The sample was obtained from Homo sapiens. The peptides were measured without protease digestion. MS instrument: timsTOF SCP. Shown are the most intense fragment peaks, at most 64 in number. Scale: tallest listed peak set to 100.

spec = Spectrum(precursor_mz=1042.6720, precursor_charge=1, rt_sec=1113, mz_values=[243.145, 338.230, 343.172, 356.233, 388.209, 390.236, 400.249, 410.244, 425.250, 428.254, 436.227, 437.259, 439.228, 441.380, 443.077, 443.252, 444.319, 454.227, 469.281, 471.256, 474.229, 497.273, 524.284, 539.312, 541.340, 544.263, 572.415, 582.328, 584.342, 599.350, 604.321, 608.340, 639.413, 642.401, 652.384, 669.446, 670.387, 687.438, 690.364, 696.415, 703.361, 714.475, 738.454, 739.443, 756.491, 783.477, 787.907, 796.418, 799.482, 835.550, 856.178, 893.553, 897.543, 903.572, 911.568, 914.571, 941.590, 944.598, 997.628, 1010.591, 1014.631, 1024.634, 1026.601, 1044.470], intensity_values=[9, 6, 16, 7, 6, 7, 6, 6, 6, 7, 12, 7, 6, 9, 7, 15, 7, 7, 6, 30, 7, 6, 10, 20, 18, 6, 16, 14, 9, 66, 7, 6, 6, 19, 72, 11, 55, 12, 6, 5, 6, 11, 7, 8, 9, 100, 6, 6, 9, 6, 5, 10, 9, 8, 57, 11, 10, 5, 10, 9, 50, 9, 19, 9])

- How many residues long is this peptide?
  Residue count: 9.

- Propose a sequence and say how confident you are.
  KNLDKALKL
Confidence: 99%

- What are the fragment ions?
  {"b7": 783.477, "b6-H2O": 652.384, "b5": 599.350, "b8": 911.568, "b6": 670.387, "b4": 471.256, "a6": 642.401, "y5": 572.415, "b5-NH3": 582.328, "y6": 687.438, "y8": 914.571, "b8-H2O": 893.553, "y8-NH3": 897.543, "b2": 243.145, "b3": 356.233, "b4-NH3": 454.227, "y4": 444.319, "int LDKA": 428.254}